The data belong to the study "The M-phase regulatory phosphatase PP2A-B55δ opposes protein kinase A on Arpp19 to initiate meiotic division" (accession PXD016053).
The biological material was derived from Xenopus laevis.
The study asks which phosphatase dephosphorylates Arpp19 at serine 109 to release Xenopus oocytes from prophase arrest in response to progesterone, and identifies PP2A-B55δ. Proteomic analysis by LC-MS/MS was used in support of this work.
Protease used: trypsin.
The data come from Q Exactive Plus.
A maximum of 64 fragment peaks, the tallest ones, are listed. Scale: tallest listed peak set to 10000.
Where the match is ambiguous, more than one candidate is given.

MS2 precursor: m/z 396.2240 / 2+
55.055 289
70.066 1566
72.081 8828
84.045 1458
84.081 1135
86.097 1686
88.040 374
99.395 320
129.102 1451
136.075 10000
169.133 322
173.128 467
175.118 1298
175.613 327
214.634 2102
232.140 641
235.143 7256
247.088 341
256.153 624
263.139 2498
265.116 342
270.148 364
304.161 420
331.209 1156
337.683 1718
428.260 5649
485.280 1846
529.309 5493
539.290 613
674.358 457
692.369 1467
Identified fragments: 70.07 is imm. P, 72.08 is imm. V, 136.08 is imm. Y, 175.12 is y1, 214.63 is y4^2, 232.14 is y2, 235.14 is a2, 256.15 is y5-H2O^2, 263.14 is b2, 265.12 is YT internal, 331.21 is y3, 337.68 is y6-H2O^2, 428.26 is y4, 529.31 is y5, 674.36 is y6-H2O, 692.37 is y6
Proposed sequence: VYTPVGR [almost certain, 99%]
Modified residues: none; Backbone bonds with an ion: 6 of 6; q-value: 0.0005; Neutral mass: 790.433 Da; Order not shown by the fragments: none